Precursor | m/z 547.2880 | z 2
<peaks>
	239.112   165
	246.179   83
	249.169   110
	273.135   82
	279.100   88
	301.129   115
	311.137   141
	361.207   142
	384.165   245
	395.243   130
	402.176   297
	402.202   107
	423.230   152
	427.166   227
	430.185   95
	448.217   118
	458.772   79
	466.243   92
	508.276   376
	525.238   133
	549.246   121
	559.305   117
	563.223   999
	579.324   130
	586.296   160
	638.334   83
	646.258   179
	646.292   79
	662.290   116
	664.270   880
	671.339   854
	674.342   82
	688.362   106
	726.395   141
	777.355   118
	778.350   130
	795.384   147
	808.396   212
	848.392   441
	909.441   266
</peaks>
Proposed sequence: AITHYFDVK
Certainty: 0.99
Modified residues: none
Formula: C52H76N12O14
Monoisotopic mass: 1092.5604 Da
Precursor error: +1.0 ppm
Bond coverage: 6 of 8
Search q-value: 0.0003
Measured neutral mass: 1092.561 Da
Order taken from the database: A1-I2, V8-K9
Annotated peaks: y2 +VK (246.18); y3 +D (361.21); y4 +F (508.28); y5 +Y (671.34); y6 +H (808.40); y7 +T (909.44); b4 (423.23); b5 +Y (586.30); b7 +FD (848.39); THY-H2O internal (384.17); THY internal (402.18); THYF internal (549.25); HYFD internal (563.22)

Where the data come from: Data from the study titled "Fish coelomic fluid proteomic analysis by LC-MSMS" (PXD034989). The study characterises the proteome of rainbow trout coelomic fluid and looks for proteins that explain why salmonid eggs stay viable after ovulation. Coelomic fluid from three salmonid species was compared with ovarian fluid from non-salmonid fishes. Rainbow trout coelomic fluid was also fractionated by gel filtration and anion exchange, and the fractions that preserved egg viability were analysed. Digestion: trypsin. Instrument used: timsTOF Pro.